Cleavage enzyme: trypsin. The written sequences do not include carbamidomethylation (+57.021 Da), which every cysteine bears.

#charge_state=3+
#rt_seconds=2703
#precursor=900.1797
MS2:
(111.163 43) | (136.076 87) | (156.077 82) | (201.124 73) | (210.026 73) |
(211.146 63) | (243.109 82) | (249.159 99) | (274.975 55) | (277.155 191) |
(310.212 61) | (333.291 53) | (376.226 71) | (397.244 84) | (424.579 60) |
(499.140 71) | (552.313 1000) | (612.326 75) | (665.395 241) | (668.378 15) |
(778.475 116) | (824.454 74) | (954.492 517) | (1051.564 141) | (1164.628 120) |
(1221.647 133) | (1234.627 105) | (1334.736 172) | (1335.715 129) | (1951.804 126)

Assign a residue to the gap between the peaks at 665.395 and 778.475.
The distance between the peaks is 113.080, which fits the residue mass of leucine or isoleucine (L/I), 113.084.

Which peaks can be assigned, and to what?
156.077 y_1 +H | 243.109 y_2 +S | 552.313 y_5 +PLV | 665.395 y_6 +L | 778.475 y_7 +L | 277.155 b_2 +IY | 376.226 b_3 +V | 954.492 b_8 | 1051.564 b_9 +P | 1164.628 b_10 +I | 1221.647 b_11 +G | 1334.736 b_12 +L | 249.159 a_2 | 201.124 int. IS | 310.212 int. VPI | 397.244 int. PLVS | 136.076 imm. Y

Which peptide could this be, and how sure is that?
IYVVENHVPIGLISLSDALLPLVSH (firm, 99%)

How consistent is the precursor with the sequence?
Calc. m/z 900.1775, error +2.5 ppm.